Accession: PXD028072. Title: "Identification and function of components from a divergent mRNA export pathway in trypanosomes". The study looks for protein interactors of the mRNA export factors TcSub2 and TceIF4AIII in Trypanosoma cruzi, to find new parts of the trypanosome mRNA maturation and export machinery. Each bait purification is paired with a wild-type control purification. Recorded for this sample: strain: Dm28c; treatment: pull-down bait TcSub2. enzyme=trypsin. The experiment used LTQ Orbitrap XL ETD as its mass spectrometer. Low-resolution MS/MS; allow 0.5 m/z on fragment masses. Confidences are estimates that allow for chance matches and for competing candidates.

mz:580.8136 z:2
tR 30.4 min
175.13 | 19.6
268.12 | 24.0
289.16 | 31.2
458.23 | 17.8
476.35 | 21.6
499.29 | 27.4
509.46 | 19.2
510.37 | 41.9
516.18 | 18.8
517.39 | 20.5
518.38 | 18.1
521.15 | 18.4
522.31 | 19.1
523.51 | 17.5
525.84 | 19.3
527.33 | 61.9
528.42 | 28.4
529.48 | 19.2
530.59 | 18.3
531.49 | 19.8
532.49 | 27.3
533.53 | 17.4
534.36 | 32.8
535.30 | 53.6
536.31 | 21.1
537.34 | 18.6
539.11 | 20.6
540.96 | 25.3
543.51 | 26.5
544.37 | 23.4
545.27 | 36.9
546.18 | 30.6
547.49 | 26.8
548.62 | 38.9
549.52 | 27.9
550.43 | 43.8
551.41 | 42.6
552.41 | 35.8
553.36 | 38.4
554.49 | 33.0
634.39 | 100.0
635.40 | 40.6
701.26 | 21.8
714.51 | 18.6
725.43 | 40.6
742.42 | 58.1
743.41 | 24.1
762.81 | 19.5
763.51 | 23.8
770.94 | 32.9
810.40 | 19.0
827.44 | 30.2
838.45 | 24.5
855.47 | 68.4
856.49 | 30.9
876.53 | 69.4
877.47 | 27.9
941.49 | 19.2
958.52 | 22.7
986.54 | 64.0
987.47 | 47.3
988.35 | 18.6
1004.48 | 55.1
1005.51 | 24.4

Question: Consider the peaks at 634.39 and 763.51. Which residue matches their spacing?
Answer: The match is glutamate (E): gap 129.12, residue mass 129.04.

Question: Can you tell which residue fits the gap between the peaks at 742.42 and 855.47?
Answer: It works out to 113.05, which fits leucine or isoleucine (L/I) (residue mass 113.08).

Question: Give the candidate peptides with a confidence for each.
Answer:
- RQLEGSAIMR: secure, 99%

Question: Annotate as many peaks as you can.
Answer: 175.13 -> y1, 268.12 -> b2-17, 289.16 -> y5^2 or y2-17, 499.29 -> a4, 527.33 -> b4, 528.42 -> b4 M+1, 634.39 -> y6, 635.40 -> y6 M+1, 742.42 -> b7, 743.41 -> b7 M+1, 763.51 -> y7, 838.45 -> b8-17, 855.47 -> b8, 856.49 -> b8 M+1, 876.53 -> y8, 877.47 -> y8 M+1, 958.52 -> a9, 986.54 -> b9, 987.47 -> b9 M+1, 1004.48 -> y9, 1005.51 -> y9 M+1

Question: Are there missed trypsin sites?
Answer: 1 skipped, after R1.

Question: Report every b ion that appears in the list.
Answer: b4, b7, b8 and b9.

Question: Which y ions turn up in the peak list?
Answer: y1, y6, y7, y8 and y9.

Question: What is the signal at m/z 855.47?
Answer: mz=855.47; ion=b8; description=the first 8 residues (RQLEGSAI), charge 1+